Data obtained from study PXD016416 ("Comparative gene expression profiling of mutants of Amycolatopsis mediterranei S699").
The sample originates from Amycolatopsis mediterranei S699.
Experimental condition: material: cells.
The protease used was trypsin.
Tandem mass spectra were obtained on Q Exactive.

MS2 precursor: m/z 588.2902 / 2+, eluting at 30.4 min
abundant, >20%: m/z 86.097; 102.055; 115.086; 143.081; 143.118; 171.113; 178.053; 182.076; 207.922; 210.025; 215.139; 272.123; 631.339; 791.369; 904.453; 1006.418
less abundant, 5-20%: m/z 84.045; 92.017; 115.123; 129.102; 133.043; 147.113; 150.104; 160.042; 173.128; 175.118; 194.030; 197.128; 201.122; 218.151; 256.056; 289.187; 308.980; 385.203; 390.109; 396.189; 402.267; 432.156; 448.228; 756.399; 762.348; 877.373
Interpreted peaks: 791.369 (y8) | 272.123 (b3) | 143.081 (b2) | 631.339 (y7) | 904.453 (y9) | 115.086 (a2) | 86.097 (imm L/I) | 102.055 (imm E) | 402.267 (y4) | 133.043 (imm C(cam)) | 289.187 (y3) | 129.102 (y1-H2O) | 147.113 (y1) | 396.189 (y8²⁺) | 84.045 (imm E-H2O) | 218.151 (y2) | 390.109 (internal-C[Carbamidomethyl]GGD) | 201.122 (y2-NH3) | 385.203 (b4)
First choice: AAEIC[Carbamidomethyl]GGDLAAK (99%)
Chemical formula: C48H82N14O18S
Error: +0.5 ppm
Share of listed intensity explained: 57%
Backbone bonds with an ion: 8 of 11
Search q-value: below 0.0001
Protein's organism: Amycolatopsis mediterranei
Measured neutral mass: 1174.566 Da
Likely co-fragmented peptide: AVEDAQDSWR (2+, m/z 588.77): 171.113 (b2) | 175.118 (y1) | 448.228 (y3) | 762.348 (y6) | 877.373 (y7) | 1006.418 (y8)